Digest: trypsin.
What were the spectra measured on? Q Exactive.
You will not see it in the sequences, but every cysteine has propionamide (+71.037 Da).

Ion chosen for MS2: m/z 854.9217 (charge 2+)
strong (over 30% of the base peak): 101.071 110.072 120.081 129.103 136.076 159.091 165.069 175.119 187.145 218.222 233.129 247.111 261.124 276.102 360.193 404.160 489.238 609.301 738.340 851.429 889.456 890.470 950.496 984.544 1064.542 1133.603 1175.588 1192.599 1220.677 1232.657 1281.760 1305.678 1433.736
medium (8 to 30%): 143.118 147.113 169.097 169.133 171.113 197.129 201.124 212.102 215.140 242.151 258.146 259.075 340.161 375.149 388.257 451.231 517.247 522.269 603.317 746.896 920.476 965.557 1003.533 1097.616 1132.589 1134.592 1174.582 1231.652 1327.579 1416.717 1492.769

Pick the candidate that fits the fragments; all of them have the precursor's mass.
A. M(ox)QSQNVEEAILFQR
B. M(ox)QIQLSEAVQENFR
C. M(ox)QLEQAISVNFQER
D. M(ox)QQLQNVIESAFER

The answer is M(ox)QQLQNVIESAFER, option D. b and y ions matched to peaks: 3 for A, 5 for B, 3 for C and 14 for D.

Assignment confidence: confident, 99%
Peak assignments: 175.119 -> y1 | 451.231 -> y3 | 522.269 -> y4 | 609.301 -> y5 | 738.340 -> y6 | 851.429 -> y7 | 950.496 -> y8 | 1064.542 -> y9 | 1192.599 -> y10 | 1305.678 -> y11 | 1433.736 -> y12 | 276.102 -> b2 | 404.160 -> b3 | 517.247 -> b4 | 1174.582 -> y10-H2O | 1416.717 -> y12-NH3 | 212.102 -> b2-CH4SO | 259.075 -> b2-NH3 | 340.161 -> b3-CH4SO | 101.071 -> immonium Q | 120.081 -> immonium F